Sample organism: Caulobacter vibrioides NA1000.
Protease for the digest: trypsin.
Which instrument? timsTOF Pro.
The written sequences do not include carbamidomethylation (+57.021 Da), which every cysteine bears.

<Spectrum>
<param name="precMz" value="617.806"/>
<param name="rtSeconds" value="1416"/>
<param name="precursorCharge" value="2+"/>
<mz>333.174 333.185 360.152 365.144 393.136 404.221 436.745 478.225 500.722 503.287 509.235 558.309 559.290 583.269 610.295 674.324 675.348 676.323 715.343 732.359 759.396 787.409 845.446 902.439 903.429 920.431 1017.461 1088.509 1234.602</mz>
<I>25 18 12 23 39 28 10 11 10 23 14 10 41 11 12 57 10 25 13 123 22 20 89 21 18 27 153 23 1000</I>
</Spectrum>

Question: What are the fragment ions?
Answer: 333.174 y3 +DAK, 676.323 y6 +DID, 920.431 y8 +PF, 559.290 b5, 674.324 b6 +D, 787.409 b7 +I, 902.439 b8 +D, 1017.461 b9 +D, 509.235 b9^2, 1088.509 b10 +A, 500.722 b9-NH3^2, 1234.602 prec, 360.152 int PFD

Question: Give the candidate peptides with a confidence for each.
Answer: GTRPFDIDDAK
Assignment confidence: 99%

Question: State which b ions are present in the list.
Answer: b5, b6, b7, b8, b9 and b10.

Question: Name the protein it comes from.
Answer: TonB-dependent outer membrane receptor ChvT (chvT, A0A0H3CCA6), residues 1011 to 1021.